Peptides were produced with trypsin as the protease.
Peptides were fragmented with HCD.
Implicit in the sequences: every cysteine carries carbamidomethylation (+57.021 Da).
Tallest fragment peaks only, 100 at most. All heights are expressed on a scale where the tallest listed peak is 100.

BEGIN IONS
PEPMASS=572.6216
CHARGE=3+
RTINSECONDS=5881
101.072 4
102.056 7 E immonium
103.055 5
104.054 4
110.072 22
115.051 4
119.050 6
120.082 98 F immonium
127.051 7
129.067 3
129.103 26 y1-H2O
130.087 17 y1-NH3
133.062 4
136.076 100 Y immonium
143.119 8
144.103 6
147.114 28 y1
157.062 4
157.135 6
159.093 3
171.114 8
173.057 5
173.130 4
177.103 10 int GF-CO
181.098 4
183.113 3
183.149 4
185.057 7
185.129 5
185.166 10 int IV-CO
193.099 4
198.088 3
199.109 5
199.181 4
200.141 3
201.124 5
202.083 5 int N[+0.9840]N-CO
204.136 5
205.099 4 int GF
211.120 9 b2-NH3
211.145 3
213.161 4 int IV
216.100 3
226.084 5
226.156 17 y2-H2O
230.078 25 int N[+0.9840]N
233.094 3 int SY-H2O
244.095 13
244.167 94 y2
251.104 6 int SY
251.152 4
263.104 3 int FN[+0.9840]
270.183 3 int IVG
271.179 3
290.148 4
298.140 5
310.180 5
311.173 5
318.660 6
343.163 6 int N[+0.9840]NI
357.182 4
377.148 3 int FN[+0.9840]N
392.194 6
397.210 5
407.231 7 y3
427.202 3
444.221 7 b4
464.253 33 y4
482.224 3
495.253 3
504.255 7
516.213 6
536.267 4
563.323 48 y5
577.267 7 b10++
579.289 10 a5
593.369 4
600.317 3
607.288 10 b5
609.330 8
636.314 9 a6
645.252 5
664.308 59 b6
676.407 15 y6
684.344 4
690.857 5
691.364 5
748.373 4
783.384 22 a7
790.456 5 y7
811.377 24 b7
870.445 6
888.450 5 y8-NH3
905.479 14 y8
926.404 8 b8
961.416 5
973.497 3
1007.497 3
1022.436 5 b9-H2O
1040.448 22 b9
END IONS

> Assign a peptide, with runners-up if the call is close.
ARESYGFN[+0.9840]NIVGYPK
ID confidence: 98%

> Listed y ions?
y1, y2, y3, y4, y5, y6, y7 and y8.

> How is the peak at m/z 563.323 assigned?
Ion: y5. m/z: 563.323. Corresponds to the last 5 residues (VGYPK), charge 1+.

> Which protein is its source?
Dimethylglycine dehydrogenase, mitochondrial (DMGDH, Q9UI17), residues 445 to 459.